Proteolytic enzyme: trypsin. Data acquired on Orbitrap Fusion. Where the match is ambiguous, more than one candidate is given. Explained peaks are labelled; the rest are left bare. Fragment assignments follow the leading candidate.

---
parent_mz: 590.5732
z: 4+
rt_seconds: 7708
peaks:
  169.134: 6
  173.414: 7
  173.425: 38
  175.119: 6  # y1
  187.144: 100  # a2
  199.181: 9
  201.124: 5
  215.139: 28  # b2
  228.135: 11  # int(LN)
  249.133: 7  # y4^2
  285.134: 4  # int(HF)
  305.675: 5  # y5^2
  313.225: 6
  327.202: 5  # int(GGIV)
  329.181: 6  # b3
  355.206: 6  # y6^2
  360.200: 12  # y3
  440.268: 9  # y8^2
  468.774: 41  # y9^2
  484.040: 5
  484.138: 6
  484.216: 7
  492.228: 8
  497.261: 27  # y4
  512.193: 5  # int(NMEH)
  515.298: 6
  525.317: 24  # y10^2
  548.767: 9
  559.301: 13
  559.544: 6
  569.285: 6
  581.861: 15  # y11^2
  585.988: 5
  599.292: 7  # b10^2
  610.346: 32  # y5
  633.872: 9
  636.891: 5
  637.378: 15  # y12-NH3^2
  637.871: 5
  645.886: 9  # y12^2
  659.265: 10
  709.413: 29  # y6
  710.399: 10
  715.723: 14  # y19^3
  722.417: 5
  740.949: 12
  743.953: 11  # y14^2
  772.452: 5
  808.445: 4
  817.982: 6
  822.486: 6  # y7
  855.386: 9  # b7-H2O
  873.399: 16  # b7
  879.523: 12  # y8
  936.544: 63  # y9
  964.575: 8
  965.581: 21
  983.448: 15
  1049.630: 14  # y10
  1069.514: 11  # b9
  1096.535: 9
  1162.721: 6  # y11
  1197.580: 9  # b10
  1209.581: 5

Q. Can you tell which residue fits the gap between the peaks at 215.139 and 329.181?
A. The separation is 114.042, consistent with asparagine (N) at residue mass 114.043.

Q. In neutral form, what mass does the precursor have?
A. It comes to 2358.264 Da, via (m/z − 1.00728) × 4.

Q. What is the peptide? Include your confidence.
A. TLNMEHFPVQLIGGIVLHQGR
Confidence in the match: 99%
Other contenders: none

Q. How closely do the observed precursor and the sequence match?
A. The computed m/z is 590.5730; the error is therefore +0.3 ppm.

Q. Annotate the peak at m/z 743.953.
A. The peak at m/z 743.953 comes from y14^2, that is, the last 14 residues (PVQLIGGIVLHQGR), charge 2+.